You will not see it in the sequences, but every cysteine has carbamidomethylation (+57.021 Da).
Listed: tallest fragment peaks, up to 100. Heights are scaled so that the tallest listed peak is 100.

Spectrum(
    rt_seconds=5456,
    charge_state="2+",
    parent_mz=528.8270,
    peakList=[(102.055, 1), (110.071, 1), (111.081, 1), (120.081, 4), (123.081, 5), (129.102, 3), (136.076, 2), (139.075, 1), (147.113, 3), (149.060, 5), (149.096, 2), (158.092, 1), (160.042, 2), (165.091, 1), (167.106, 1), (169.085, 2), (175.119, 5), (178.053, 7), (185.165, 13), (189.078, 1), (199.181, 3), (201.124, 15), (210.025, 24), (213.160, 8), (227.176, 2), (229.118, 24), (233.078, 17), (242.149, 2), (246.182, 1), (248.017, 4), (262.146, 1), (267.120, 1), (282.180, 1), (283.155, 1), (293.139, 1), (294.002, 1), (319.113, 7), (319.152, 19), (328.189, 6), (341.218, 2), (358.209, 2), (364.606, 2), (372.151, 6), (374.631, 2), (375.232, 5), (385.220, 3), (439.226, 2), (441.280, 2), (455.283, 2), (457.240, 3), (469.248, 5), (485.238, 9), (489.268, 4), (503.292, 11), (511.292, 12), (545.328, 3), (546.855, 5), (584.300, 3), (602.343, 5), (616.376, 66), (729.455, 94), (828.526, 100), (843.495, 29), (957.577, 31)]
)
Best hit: VEVLLQLSR - 90%
PTMs: none
Chemical formula: C47H85N13O14
Calculated mass: 1055.6339 Da
Precursor error: +5.2 ppm
Matched intensity: 64%
Bonds covered: 7 of 8
Source protein: Uncharacterized protein (CHLRE_10g420000v5, A0A2K3D943)
Protein positions: 53-61
Observed mass: 1055.639 Da
Stretches of unproven order: L7-S8
Explained peaks: {"175.12": "y1", "375.23": "y3", "503.29": "y4", "616.38": "y5", "729.46": "y6", "828.53": "y7", "957.58": "y8", "229.12": "b2", "328.19": "b3", "158.09": "y1-17", "358.21": "y3-17", "201.12": "a2", "185.17": "int(VL-28)", "199.18": "int(LL-28)", "213.16": "int(VL)", "227.18": "int(LL)", "242.15": "int(LQ)", "455.28": "int(EVLL)", "102.06": "immonium E"}

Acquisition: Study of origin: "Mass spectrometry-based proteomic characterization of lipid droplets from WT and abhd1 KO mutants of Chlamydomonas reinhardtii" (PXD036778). Derived from Chlamydomonas reinhardtii. Lipid droplets were isolated from nitrogen-starved Chlamydomonas reinhardtii wild type and two abhd1 insertional knockout mutants. Label-free proteomics compares the LD protein composition between the mutants and wild type, with three replicates each. Proteins were proteolysed with trypsin. The mass spectrometer was Q Exactive HF.